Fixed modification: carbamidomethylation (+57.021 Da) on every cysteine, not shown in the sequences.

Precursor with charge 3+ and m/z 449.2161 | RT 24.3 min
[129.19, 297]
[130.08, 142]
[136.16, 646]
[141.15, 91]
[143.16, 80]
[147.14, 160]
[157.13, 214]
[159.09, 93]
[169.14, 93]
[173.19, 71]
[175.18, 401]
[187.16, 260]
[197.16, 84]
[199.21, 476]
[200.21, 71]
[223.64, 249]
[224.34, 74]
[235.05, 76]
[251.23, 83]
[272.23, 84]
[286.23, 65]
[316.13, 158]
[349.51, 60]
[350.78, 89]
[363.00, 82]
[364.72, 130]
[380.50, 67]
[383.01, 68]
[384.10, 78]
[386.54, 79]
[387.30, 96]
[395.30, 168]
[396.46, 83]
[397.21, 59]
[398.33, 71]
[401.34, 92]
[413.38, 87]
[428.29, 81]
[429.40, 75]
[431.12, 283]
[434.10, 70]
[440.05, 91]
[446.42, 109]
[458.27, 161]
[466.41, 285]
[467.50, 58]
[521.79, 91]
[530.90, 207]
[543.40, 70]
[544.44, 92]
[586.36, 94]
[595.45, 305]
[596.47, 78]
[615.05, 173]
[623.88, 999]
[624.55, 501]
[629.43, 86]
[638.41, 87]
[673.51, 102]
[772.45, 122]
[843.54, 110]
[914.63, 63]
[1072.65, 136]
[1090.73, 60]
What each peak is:
129.19 → a(2)
157.13 → b(2)
175.18 → y(1)
223.64 → y(3)^2
272.23 → y(2)-H2O
286.23 → b(3)
395.30 → y(6)^2
428.29 → y(3)-H2O
431.12 → y(7)^2
446.42 → y(3)
466.41 → y(8)^2
530.90 → y(9)^2
543.40 → y(4)-H2O
586.36 → b(11)^2 or y(10)-H2O^2
595.45 → y(10)^2
615.05 → y(11)-H2O^2
623.88 → y(11)^2
638.41 → b(7)-H2O
772.45 → y(6)-NH3
Peptide call: VGEEAAVEDRDR
Confidence in the match: 99%
Competing matches: none in contention
PTMs: none
Calculated monoisotopic mass: 1344.6270 Da
Precursor error: -0.4 ppm
Intensity explained: 44%
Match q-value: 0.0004
Organism: Deinococcus radiodurans
Stretches of unproven order: V7-D9, R10-D11

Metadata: Protein cleavage by trypsin. Fragmentation = HCD. Fragment m/z values are accurate only to about 0.5.